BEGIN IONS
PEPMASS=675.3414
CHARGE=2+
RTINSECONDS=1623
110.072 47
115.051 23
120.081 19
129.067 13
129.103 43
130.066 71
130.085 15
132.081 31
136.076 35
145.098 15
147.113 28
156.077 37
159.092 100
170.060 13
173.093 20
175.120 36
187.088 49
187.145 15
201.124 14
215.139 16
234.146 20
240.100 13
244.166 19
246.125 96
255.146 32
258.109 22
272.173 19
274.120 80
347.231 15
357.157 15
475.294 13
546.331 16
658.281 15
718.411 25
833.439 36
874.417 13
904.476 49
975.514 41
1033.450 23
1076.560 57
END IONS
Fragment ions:
129.103: y1-18
130.085: y1-17
145.098: internal-TA-28
147.113: y1
159.092: immonium W
173.093: internal-TA
201.124: internal-IS
234.146: y2
246.125: a2
258.109: internal-AAD
274.120: b2
347.231: y3
357.157: b3-18
475.294: y4
546.331: y5
718.411: y7
833.439: y8
904.476: y9
975.514: y10
1076.560: y11
Proposed peptides:
  SWTAADTAAQISK | almost certain, 99%
Modified residues: none
Formula: C58H92N16O21
Precursor mass error: +4.4 ppm
Intensity explained: 57%
Bond coverage: 10 of 12
From protein: HLA class I histocompatibility antigen, alpha chain G (HLA-G, P17693)
Residues: 156-168
Protein's organism: Homo sapiens
Neutral mass: 1348.668 Da
Residues the ladder does not order: S1-W2, T7-A8

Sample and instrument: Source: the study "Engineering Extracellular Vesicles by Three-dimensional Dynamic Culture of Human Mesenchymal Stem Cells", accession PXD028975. The sample originates from Homo sapiens. The sample: strain: primary bone marrow mesenchymal stem cells; material: extracellular vesicles from conditioned medium; treatment: 3D dynamic aggregate culture; medium: alpha-MEM with 10% EV-depleted fetal bovine serum; extract: PEG precipitation, S-trap digest, high pH reversed-phase fractionation. Cleavage enzyme: trypsin. Spectrometer: Q Exactive HF.